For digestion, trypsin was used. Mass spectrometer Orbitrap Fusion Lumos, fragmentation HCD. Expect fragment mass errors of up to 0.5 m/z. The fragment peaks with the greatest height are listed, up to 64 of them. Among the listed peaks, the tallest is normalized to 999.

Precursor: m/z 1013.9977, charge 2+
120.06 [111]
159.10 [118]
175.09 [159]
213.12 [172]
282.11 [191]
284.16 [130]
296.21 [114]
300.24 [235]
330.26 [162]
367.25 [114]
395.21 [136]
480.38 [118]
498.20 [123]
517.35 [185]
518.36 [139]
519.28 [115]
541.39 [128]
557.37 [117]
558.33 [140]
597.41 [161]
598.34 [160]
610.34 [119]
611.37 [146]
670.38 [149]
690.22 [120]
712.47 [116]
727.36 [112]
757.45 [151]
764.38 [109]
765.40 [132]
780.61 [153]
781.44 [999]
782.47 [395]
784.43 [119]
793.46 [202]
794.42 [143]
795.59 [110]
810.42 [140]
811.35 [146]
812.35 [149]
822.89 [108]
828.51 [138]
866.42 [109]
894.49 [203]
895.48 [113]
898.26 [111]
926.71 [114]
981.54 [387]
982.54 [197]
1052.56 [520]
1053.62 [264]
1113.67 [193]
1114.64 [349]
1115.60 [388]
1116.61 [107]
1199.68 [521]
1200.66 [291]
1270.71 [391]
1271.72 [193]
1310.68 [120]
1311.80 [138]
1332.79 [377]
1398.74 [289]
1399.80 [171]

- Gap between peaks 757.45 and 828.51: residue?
  The spacing comes out at 71.06. That corresponds to alanine (A), residue mass 71.04.

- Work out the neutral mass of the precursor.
  M = (m/z − 1.00728) × 2 = 2025.981 Da.

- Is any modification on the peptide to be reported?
  No modification to report.

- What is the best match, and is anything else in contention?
  DTPDSIQAFASIPFGFGTR, probability 0.99

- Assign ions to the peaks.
  imm. F = 120.06 | y1 = 175.09 | b3-H2O = 296.21 | y4 = 480.38 | b5-H2O = 498.20 | b6-H2O = 611.37 | b7 = 757.45 | y7-NH3 = 764.38 | y7 = 781.44 | y7 isotope = 782.47 | b8-H2O = 810.42 | b8-NH3 = 811.35 | b8 = 828.51 | y8 = 894.49 | y8 isotope = 895.48 | y9 = 981.54 | y9 isotope = 982.54 | y10 = 1052.56 | y10 isotope = 1053.62 | b11-H2O = 1115.60 | b11-H2O isotope = 1116.61 | y11 = 1199.68 | y11 isotope = 1200.66 | y12 = 1270.71 | y12 isotope = 1271.72 | y13 = 1398.74 | y13 isotope = 1399.80

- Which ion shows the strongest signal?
  The signal at m/z 781.44 corresponds to y7, namely the last 7 residues (PFGFGTR), charge 1+.

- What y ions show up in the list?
  y1, y4, y7, y8, y9, y10, y11, y12 and y13.

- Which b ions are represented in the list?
  b7 and b8.

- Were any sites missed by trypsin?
  It has none.